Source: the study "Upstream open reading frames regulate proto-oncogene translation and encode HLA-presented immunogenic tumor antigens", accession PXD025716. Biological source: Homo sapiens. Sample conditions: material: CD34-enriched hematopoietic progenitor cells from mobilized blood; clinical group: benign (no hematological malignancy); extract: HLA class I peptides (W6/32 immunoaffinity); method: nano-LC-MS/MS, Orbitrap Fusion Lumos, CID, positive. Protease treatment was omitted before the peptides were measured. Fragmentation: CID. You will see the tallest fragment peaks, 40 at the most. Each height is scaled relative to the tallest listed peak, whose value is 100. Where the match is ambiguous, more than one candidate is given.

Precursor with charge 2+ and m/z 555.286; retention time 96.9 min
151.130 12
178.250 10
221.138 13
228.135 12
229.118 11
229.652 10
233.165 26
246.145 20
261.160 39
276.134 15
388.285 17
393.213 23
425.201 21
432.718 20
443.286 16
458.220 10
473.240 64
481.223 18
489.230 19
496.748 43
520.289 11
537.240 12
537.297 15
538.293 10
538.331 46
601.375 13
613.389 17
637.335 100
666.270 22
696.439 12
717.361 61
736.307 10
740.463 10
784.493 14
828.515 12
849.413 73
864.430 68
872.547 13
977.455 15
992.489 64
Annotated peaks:
246.145: y(2)
393.213: y(3)
637.335: y(5)
849.413: y(7)
261.160: b(2)
473.240: b(4)
717.361: b(6)
864.430: b(7)
992.489: b(8)
228.135: y(2)-H2O
229.118: y(2)-NH3
233.165: a(2)
276.134: internal FQ
Candidate peptides:
#1 FLPDPFFQV, 0.99
Intensity explained: 57%
Bonds covered: 5 of 8
Source protein: Protein CD300H (CD300H, A0A0K2S4Q6)
Position in protein: 125-133
Taxon: Homo sapiens
Measured neutral mass: 1108.557 Da
Residues the ladder does not order: F1-L2, P3-D4, P5-F6